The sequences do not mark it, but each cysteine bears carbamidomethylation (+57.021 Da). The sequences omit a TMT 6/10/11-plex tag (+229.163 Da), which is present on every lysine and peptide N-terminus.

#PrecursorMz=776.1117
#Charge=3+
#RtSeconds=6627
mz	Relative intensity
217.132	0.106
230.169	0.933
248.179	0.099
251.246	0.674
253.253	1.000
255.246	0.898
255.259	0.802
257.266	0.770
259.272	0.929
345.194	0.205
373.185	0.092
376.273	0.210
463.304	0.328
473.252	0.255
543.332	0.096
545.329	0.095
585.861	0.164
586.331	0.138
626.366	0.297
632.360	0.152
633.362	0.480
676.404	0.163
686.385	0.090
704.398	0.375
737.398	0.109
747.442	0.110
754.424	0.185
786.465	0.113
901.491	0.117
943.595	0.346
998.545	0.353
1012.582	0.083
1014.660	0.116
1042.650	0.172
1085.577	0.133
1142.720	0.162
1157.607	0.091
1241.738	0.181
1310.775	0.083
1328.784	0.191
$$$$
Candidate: DQIKVQASPFQYSK
P(correct): 0.99
Elemental formula: C98[13C]12H175N22[15N]3O29
Theoretical neutral mass: 2325.3301 Da
Intensity explained: 37%
Backbone bonds with an ion: 13 of 13
Source protein: Vitellogenin (MGAL_10B083961, A0A8B6F3S5)
Residues: 2384-2397
Precursor neutral mass: 2325.313 Da
Order not fixed by the main ion series: none
Labelled peaks:
230.169: intact tag
345.194: b1
373.185: internal PFQ
376.273: y1
463.304: y2
473.252: b2
585.861: b6^2
586.331: b3
626.366: y3
737.398: y4-17
754.424: y4
901.491: y5
943.595: b4
998.545: y6
1014.660: a5
1042.650: b5
1085.577: y7
1310.775: b8-18
1328.784: b8

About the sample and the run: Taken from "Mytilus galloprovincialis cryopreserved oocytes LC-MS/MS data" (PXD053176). The origin of the sample is Mytilus galloprovincialis. Experimental condition: material: oocytes; multiplexed conditions: seawater control, DMSO 1.5 M, ethylene glycol 1.5 M, each cryoprotectant with flash freezing or monitored slow freezing; fraction: 7. The protease here was trypsin. MS instrument: LTQ Orbitrap Elite.